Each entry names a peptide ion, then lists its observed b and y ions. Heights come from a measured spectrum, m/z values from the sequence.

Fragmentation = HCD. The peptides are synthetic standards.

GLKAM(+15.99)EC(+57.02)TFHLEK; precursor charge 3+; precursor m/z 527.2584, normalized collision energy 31
147.113 ... 759 = y1
171.113 ... 319 = b2
276.155 ... 233 = y2
370.245 ... 139 = b4
389.239 ... 292 = y3
467.726 ... 171 = y7²⁺
517.280 ... 162 = b5
526.298 ... 501 = y4
596.268 ... 278 = b10²⁺
605.765 ... 171 = y9²⁺
641.284 ... 699 = y10²⁺
646.323 ... 331 = b6
652.810 ... 399 = b11²⁺
673.367 ... 601 = y5
705.331 ... 1000 = y11²⁺
717.331 ... 264 = b12²⁺
774.414 ... 509 = y6
934.445 ... 183 = y7
1063.488 ... 136 = y8

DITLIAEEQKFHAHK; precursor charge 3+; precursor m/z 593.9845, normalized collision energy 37
147.113 ... 1000 = y1
229.118 ... 912 = b2
284.172 ... 605 = y2
330.166 ... 468 = b3
355.209 ... 358 = y3
492.268 ... 496 = y4
512.770 ... 124 = y8²⁺
577.291 ... 232 = y9²⁺
612.810 ... 712 = y10²⁺
639.336 ... 467 = y5
669.352 ... 611 = y11²⁺
767.431 ... 362 = y6
776.418 ... 346 = y13²⁺
895.490 ... 127 = y7
1024.532 ... 230 = y8
1153.575 ... 211 = y9
1224.612 ... 475 = y10

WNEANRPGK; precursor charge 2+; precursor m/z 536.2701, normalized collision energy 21
147.113 ... 43 = y1
301.130 ... 612 = b2
301.187 ... 346 = y3
386.209 ... 62 = y7²⁺
430.172 ... 330 = b3
443.230 ... 301 = y8²⁺
457.288 ... 43 = y4
501.209 ... 134 = b4
571.331 ... 207 = y5
642.368 ... 643 = y6
771.411 ... 1000 = y7
885.454 ... 291 = y8

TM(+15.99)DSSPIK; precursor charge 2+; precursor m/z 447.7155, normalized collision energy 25
147.113 ... 619 = y1
249.090 ... 302 = b2
357.250 ... 258 = y3
364.117 ... 103 = b3
397.192 ... 218 = y7²⁺
531.314 ... 183 = y5
646.341 ... 1000 = y6
748.318 ... 127 = b7
793.376 ... 198 = y7